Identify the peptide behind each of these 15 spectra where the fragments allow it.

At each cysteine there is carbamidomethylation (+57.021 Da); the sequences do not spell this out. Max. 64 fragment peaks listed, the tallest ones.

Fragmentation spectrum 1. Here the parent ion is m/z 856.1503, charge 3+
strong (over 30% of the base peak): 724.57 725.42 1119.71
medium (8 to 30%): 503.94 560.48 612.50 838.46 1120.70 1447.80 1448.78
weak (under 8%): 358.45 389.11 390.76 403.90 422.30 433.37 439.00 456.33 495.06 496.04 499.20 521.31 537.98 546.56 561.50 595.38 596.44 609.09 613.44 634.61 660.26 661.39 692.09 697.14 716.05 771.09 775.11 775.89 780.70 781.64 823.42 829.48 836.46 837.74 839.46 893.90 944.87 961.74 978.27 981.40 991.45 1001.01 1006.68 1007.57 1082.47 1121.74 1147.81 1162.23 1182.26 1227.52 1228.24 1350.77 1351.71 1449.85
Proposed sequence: SR(me)QPSPLLLLPPPAGLTSDPGPSVR (very low)
Labelled peaks: 503.94 [b9++], 560.48 [b10++], 595.38 [y6-NH3], 609.09 [b11++], 612.50 [y6], 613.44 [y6 M+1], 697.14 [b13-H2O++], 724.57 [y15++], 837.74 [y17++], 978.27 [b19++], 1119.71 [b10], 1120.70 [b10 M+1], 1350.77 [y14], 1351.71 [y14 M+1], 1447.80 [y15], 1448.78 [y15 M+1]

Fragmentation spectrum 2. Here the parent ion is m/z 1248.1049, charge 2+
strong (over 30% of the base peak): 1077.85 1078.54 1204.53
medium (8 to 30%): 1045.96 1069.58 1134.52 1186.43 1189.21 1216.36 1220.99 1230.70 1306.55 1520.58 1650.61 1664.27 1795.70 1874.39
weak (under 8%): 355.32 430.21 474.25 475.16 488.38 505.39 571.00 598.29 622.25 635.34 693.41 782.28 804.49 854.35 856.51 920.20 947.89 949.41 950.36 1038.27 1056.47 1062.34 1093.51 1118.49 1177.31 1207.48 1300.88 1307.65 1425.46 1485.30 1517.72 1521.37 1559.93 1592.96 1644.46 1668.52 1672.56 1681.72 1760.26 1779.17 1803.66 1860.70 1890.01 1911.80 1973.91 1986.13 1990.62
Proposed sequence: NLIPFDQM(ox)TIEDLNEAFPE(me)TK (moderate); NLIPFDQM(ox)TIEDLNE(me)AFPETK (very low)
These differ only in where the modification sits.
Labelled peaks for the leading candidate: 488.38 [y4], 635.34 [y5], 949.41 [y8], 950.36 [y8 M+1], 1062.34 [y9], 1077.85 [y18++], 1134.52 [y19++], 1177.31 [y10], 1189.21 [b10], 1306.55 [y11], 1307.65 [y11 M+1], 1520.58 [y13], 1650.61 [y14-NH3], 1795.70 [y15], 1860.70 [b16]

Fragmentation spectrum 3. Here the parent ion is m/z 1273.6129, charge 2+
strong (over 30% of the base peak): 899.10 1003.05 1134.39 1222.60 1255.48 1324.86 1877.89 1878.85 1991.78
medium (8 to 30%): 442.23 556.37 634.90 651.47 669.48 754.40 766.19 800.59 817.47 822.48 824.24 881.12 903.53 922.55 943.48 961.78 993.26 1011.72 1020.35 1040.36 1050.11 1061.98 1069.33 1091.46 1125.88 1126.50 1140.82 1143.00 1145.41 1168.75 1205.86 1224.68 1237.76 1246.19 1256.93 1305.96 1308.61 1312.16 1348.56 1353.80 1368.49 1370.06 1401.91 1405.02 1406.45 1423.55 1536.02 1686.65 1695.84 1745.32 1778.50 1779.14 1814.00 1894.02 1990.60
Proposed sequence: FFDDPM(ox)LLELAKQDVVLNYPM(diox) (moderate); FFDDP(ox)MLLELAKQDVVLNYPM(diox) (very low)
These differ only in where the modification sits.
Labelled peaks for the leading candidate: 442.23 [y3], 556.37 [y4], 651.47 [y5-H2O], 669.48 [y5], 1011.72 [y17++], 1069.33 [y18++], 1237.76 [b10], 1308.61 [b11], 1779.14 [b15], 1877.89 [b16], 1878.85 [b16 M+1]

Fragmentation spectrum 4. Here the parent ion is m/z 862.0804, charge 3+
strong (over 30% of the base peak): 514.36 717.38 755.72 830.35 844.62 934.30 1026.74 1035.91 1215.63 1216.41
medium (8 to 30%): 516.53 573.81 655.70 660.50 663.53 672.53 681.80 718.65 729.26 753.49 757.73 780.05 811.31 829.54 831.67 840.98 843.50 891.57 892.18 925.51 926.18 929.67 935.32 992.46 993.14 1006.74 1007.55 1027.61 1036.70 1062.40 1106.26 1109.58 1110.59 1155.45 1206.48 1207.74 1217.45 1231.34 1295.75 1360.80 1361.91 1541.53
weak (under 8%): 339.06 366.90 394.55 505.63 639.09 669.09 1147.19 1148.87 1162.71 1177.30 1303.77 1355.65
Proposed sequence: GPPDFSSDE(me)EREPTPVLGSGAAAAGR (very low); GPPDFSSDEE(me)REPTPVLGSGAAAAGR (very low); GPPDFSSDEERE(me)PTPVLGSGAAAAGR (very low)
These differ only in where the modification sits.
Labelled peaks for the leading candidate: 514.36 [b5], 516.53 [y6], 660.50 [y8], 717.38 [y9], 729.26 [b13++], 755.72 [y16++], 780.05 [b14++], 830.35 [y10], 843.50 [y25+++], 891.57 [y18++], 925.51 [b17-H2O++], 929.67 [y11], 934.30 [b17++], 992.46 [y20++], 1006.74 [b19++], 1026.74 [y12], 1027.61 [y12 M+1], 1035.91 [y21++], 1106.26 [b22++], 1109.58 [y22++], 1177.30 [b24++], 1215.63 [y24++], 1360.80 [b12], 1361.91 [b12 M+1]

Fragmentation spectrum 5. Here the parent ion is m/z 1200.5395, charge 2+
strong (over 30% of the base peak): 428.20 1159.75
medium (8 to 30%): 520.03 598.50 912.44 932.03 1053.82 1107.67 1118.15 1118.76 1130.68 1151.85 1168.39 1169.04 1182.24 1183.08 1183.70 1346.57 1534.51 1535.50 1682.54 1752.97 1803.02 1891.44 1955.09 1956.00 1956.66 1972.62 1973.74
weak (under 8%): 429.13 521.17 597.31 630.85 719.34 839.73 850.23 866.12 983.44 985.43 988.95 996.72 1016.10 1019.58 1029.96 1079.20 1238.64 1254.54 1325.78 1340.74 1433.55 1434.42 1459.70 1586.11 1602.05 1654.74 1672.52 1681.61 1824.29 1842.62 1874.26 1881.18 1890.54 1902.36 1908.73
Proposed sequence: QDMEQAM(diox)TSSEM(ox)ANSLGLPALK (very low); QDM(diox)EQAMTSSEM(ox)ANSLGLPALK (very low)
These differ only in where the modification sits.
Labelled peaks for the leading candidate: 428.20 [y4], 429.13 [y4 M+1], 598.50 [y6], 866.12 [b7], 912.44 [y9], 983.44 [y10], 1079.20 [y20++], 1130.68 [y11], 1346.57 [y13], 1433.55 [y14], 1434.42 [y14 M+1], 1534.51 [y15], 1535.50 [y15 M+1], 1672.52 [b15-NH3], 1842.62 [b17-NH3], 1972.62 [b18], 1973.74 [b18 M+1]

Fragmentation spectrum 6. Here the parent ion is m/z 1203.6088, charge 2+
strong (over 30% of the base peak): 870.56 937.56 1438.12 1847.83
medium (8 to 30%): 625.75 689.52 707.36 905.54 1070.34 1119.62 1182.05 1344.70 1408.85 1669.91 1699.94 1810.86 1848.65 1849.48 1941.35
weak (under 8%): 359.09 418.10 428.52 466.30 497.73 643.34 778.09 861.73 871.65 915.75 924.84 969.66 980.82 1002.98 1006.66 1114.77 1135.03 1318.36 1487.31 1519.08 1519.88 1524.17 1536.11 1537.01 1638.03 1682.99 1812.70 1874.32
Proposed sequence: (+26)-FANSLPINDPLQTVYQLM(ox)SGR (high)
Modifications: an acetaldehyde adduct on the N-terminus and oxidation on M18
Intensity explained: 61%
Labelled peaks: 359.09 [b3], 428.52 [b4-H2O], 466.30 [y4], 689.52 [y6-H2O], 707.36 [y6], 870.56 [y7], 871.65 [y7 M+1], 915.75 [y16-H2O++], 924.84 [y16++], 969.66 [y8], 980.82 [b9-H2O], 1070.34 [y9], 1408.85 [y12], 1438.12 [b13], 1519.08 [b14-H2O], 1519.88 [b14-NH3], 1638.03 [y14], 1682.99 [b15-NH3], 1699.94 [b15], 1810.86 [b16-NH3], 1847.83 [y16], 1848.65 [y16 M+1], 1941.35 [b17]

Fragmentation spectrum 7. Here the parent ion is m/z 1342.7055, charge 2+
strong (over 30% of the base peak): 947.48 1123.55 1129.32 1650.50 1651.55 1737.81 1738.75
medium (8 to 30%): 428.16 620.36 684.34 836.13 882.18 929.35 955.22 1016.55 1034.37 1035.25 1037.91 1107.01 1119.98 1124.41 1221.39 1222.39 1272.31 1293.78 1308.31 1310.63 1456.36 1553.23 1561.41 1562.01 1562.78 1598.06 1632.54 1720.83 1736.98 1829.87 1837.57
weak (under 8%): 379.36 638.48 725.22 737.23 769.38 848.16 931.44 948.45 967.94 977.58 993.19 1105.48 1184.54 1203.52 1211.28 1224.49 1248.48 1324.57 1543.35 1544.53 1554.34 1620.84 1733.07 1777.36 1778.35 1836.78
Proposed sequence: GGGAGQPLPLVSPPFSVPVQN(deam)GAQPPSK (moderate); GGGAGQPLPLVSPPFSVPVQ(deam)NGAQPPSK (very low)
These differ only in where the modification sits.
Labelled peaks for the leading candidate: 428.16 [b6 or y4], 620.36 [b8-H2O], 638.48 [b8], 684.34 [y7], 848.16 [b10], 929.35 [b11-H2O], 947.48 [b11], 948.45 [b11 M+1], 1016.55 [b12-H2O], 1034.37 [b12], 1035.25 [b12 M+1], 1105.48 [y11-H2O], 1123.55 [y11], 1124.41 [y11 M+1], 1129.32 [y22++], 1222.39 [y12], 1650.50 [y16], 1651.55 [y16 M+1], 1720.83 [y17-NH3], 1737.81 [y17], 1738.75 [y17 M+1], 1836.78 [y18]

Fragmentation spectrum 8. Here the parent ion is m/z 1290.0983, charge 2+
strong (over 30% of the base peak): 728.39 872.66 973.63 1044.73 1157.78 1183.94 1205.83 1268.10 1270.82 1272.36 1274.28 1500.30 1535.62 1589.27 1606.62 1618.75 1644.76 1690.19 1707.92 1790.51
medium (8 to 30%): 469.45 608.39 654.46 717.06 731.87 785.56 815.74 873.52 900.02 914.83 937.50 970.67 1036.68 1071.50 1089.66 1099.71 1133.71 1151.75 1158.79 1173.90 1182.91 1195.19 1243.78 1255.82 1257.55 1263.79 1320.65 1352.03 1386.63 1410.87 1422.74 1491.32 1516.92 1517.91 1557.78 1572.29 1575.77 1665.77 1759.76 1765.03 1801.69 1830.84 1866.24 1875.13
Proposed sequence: DVTSLDW(kyn)NSEGTLLATGSYDGFAR (very low)
Labelled peaks: 728.39 [y6], 872.66 [y8], 873.52 [y8 M+1], 973.63 [y9], 1044.73 [y10], 1133.71 [b10-H2O], 1151.75 [b10], 1157.78 [y11], 1158.79 [y11 M+1], 1270.82 [y12], 1410.87 [y14-H2O], 1422.74 [b13], 1517.91 [b14-H2O], 1535.62 [b14], 1557.78 [y15], 1644.76 [y16], 1707.92 [b16], 1765.03 [b17]

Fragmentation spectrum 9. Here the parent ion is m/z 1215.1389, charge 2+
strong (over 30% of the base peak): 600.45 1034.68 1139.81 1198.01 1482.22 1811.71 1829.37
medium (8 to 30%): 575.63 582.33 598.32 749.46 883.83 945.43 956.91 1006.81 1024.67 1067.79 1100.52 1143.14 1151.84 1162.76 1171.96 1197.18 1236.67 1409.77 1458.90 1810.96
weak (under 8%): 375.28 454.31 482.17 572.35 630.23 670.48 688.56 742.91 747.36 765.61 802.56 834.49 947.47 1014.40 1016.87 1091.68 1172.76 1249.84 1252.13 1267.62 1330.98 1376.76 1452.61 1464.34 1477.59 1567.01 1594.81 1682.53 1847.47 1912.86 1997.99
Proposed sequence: (ac)-DLSAAGIGLLAAATQSLSM(ox)PASLGR (low)
Labelled peaks: 482.17 [b5-H2O], 582.33 [y6-H2O], 600.45 [y6], 670.48 [b7], 747.36 [y7], 834.49 [y8], 947.47 [y9], 956.91 [y20-H2O++], 1006.81 [b11-H2O], 1024.67 [b11], 1034.68 [y10], 1067.79 [a12], 1162.76 [y11], 1249.84 [b14-H2O], 1267.62 [b14], 1458.90 [y15-H2O], 1997.99 [b21]

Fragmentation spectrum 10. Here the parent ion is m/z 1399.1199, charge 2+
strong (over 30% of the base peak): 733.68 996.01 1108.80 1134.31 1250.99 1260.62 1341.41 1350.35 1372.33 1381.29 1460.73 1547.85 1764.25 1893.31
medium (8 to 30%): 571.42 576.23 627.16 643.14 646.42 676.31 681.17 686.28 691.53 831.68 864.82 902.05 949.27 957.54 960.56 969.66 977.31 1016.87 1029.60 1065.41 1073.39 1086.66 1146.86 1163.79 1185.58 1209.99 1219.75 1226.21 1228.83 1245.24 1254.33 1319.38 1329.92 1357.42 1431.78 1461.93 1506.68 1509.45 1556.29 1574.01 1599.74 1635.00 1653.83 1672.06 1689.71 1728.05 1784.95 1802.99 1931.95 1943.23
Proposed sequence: SSS(ph)FSDTLEESSPIAAIFDTENLEK (very low); SS(ph)SFSDTLEESSPIAAIFDTENLEK (very low); SSSFS(ph)DTLEESSPIAAIFDTENLEK (very low); S(ph)SSFSDTLEESSPIAAIFDTENLEK (very low)
These differ only in where the modification sits.
Labelled peaks for the leading candidate: 576.23 [b5], 691.53 [b6], 733.68 [y6], 831.68 [y7-NH3], 1108.80 [y9], 1163.79 [b10], 1228.83 [y22++], 1250.99 [y11], 1350.35 [p-H3PO4++], 1460.73 [y13], 1547.85 [b14 or y14], 1635.00 [y15], 1764.25 [y16], 1784.95 [b17-H2O], 1802.99 [b17], 1893.31 [y17], 1931.95 [b18-H2O]

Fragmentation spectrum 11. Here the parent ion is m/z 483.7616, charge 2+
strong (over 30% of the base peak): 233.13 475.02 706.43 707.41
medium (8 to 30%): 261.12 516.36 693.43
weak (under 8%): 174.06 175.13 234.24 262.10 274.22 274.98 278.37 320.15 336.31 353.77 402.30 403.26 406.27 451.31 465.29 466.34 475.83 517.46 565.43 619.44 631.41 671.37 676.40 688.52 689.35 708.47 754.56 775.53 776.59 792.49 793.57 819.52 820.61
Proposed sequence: FLW(kyn)NQVR (high)
Modifications: oxidation to kynurenine on W3
Molecular formula: C45H67N13O11
Intensity explained: 84%
Labelled peaks: 175.13 [y1], 233.13 [a2], 261.12 [b2], 274.22 [y2], 353.77 [y5++], 402.30 [y3], 451.31 [b3], 475.02 [p-H2O++], 516.36 [y4], 517.46 [y4 M+1], 565.43 [b4], 676.40 [b5-NH3], 693.43 [b5], 706.43 [y5], 707.41 [y5 M+1], 775.53 [b6-NH3], 776.59 [b6-NH3 M+1], 792.49 [b6], 793.57 [b6 M+1], 819.52 [y6], 820.61 [y6 M+1]

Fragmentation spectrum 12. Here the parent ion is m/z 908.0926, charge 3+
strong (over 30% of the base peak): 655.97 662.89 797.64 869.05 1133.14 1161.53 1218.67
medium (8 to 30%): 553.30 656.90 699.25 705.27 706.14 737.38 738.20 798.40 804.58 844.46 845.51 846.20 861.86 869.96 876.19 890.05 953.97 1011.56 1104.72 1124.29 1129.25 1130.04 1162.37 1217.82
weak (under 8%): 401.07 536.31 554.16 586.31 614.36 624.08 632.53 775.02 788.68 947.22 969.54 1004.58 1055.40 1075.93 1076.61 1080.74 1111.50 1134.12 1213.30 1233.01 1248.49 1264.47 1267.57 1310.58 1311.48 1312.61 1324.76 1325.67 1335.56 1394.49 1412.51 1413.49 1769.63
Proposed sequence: unknown

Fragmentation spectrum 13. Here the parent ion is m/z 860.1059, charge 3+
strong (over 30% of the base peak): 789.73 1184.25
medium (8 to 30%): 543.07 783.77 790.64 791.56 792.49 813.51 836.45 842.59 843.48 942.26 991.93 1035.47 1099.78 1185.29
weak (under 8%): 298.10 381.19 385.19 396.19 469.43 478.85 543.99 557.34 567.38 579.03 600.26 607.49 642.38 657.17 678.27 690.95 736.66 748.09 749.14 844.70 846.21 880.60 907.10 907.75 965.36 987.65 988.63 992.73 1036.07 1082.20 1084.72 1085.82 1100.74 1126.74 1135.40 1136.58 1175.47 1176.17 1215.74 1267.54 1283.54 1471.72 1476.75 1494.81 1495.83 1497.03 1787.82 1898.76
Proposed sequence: (+26)-DAPAESVAYHAQNNPPVPPKPQPK (moderate)
Labelled peaks: 381.19 [b4], 396.19 [y7++], 469.43 [y4], 543.07 [y10++], 657.17 [y12++], 678.27 [b7-H2O], 690.95 [b13++], 783.77 [y22-H2O+++ or y22-NH3+++], 789.73 [y22+++], 813.51 [y23+++], 942.26 [y17++], 987.65 [y9], 988.63 [y9 M+1], 991.93 [y18++ or b19++], 1035.47 [y19++], 1084.72 [y10], 1099.78 [y20++], 1135.40 [y21++], 1476.75 [b14-H2O], 1787.82 [b17]

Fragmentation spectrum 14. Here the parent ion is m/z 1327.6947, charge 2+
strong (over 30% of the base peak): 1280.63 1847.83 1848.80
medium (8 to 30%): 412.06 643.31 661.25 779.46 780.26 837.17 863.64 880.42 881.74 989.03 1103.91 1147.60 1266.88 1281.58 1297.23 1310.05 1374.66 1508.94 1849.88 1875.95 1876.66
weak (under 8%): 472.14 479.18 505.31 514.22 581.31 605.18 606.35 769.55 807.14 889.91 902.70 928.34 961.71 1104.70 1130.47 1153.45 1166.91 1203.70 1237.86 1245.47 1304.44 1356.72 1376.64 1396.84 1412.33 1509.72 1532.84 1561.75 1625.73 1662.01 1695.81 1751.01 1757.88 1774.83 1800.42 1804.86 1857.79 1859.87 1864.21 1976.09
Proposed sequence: TFTVTEKPE(me)VIDASELTPAVTTYK (moderate); TFTVTEKPEVID(me)ASELTPAVTTYK (very low)
These differ only in where the modification sits.
Labelled peaks for the leading candidate: 661.25 [b6-H2O], 779.46 [y7], 780.26 [y7 M+1], 880.42 [y8], 989.03 [y18++], 1103.91 [y20++], 1203.70 [y22++], 1280.63 [y12], 1281.58 [y12 M+1], 1356.72 [b12-H2O], 1374.66 [b12], 1508.94 [y14], 1532.84 [b14], 1751.01 [y16], 1757.88 [b16-NH3], 1774.83 [b16], 1847.83 [y17], 1848.80 [y17 M+1], 1857.79 [b17-H2O], 1875.95 [b17], 1976.09 [y18]

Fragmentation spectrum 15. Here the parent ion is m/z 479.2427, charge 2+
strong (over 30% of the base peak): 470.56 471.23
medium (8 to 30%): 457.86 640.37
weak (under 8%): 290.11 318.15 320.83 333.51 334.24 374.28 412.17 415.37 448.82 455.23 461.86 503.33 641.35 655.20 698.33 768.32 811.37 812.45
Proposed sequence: (+26)-QYHENIK (low)
Labelled peaks: 290.11 [a2], 318.15 [b2], 374.28 [y3], 455.23 [b3], 470.56 [p-H2O++], 471.23 [p-NH3++], 503.33 [y4], 640.37 [y5], 641.35 [y5 M+1], 698.33 [b5], 811.37 [b6]

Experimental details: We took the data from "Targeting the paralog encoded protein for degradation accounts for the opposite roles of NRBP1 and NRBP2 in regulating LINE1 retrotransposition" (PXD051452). Sample: Homo sapiens. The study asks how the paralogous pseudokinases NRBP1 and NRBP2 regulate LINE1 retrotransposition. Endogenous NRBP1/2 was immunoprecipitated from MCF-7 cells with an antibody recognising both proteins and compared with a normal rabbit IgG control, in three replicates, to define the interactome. The peptides result from digestion with trypsin. The fragment scans are low resolution (about ±0.5 m/z).